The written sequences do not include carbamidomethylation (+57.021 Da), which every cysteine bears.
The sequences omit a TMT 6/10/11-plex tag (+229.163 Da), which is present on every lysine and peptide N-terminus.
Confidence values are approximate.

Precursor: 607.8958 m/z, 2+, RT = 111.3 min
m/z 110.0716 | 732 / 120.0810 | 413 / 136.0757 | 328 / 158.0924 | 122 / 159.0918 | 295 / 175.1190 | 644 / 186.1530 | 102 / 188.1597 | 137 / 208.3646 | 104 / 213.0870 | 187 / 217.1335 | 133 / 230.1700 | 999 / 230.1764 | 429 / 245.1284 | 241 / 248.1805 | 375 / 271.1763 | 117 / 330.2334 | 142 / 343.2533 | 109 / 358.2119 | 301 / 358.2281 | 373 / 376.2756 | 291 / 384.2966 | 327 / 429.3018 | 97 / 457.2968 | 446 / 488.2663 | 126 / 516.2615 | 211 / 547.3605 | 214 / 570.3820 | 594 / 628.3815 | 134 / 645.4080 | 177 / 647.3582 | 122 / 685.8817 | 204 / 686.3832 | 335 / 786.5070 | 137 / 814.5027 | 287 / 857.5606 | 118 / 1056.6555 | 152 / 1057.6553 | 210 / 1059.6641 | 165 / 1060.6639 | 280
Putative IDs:
  QVLPFLLR [99%]
Elemental formula: C56[13C]4H100N13[15N]O12; Explained intensity: 47%; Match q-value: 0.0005; Stretches of unproven order: P4-F5
Fragment assignments: imm. F (120.0810); y1-NH3 (158.0924); y1 (175.1190); cleaved tag (230.1700); y2-NH3 (271.1763); a1 (330.2334); internal-LPF (358.2119); b1 (358.2281); a2 (429.3018); b2 (457.2968); b3 (570.3820); y5-NH3 (628.3815); y5 (645.4080); a5 (786.5070); b5 (814.5027); y7 (857.5606)

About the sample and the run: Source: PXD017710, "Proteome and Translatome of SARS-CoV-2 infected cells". The analysed material came from Homo sapiens. Experimental condition: run type: fraction series; material: cells; fraction: 8. Proteolysis was carried out with trypsin. MS2 spectra: HCD, acquired on Q Exactive HF.